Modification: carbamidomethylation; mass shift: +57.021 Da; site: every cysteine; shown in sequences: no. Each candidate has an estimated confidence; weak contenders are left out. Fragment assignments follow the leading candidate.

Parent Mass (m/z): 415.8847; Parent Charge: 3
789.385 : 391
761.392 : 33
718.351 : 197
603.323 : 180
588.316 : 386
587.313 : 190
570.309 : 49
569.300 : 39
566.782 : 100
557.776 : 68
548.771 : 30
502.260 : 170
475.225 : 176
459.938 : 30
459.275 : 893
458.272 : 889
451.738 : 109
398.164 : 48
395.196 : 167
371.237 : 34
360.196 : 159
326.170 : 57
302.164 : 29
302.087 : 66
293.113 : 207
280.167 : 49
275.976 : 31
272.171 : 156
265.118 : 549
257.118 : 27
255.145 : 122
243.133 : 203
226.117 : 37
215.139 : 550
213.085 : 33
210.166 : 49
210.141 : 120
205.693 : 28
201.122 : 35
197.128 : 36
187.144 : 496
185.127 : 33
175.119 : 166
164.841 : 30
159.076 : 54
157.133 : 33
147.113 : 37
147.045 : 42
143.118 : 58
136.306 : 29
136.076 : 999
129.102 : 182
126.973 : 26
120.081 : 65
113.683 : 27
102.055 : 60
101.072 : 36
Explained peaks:
175.12 y1 +R
360.20 y3 +GQ
475.23 y4 +D
603.32 y5 +K
302.16 y5(2+)
718.35 y6 +D
789.39 y7 +A
395.20 y7(2+)
451.74 y8(2+) +I
502.26 y9(2+) +T
566.78 y10(2+) +E
243.13 b2 +LE
557.78 y10-H2O(2+)
326.17 b3-H2O
215.14 a2
101.07 imm. Q
102.06 imm. E
Candidate sequences:
1. LETIADKDGQR (prob. 99%)
Elemental formula: C51H88N16O20; Calculated monoisotopic mass: 1244.6361 Da; Mass error: -3.1 ppm; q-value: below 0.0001; From protein: Carbon-nitrogen hydrolase (BSQ49_01845, A0A3Q8C8N7); Organism: Liquorilactobacillus hordei; Observed mass: 1244.632 Da; Order not shown by the fragments: G9-Q10

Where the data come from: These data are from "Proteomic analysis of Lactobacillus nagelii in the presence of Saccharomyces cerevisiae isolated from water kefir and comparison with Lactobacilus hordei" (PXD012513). Cultures TCA-precipitated, acetone washed, urea lysis with glass-bead disruption, DTT reduction, chloroacetamide alkylation, trypsin digestion, C18 desalting; nanoLC C18 120 min gradient on Q Exactive HF, data-dependent HCD, label-free. Sample details: organism: Liquorilactobacillus hordei; strain: TMW 1.1822; material: whole culture cells; treatment: none (single culture); time: 10 hour; medium: water kefir medium. The proteins had been digested by trypsin. Instrument and fragmentation method: Q Exactive HF, HCD.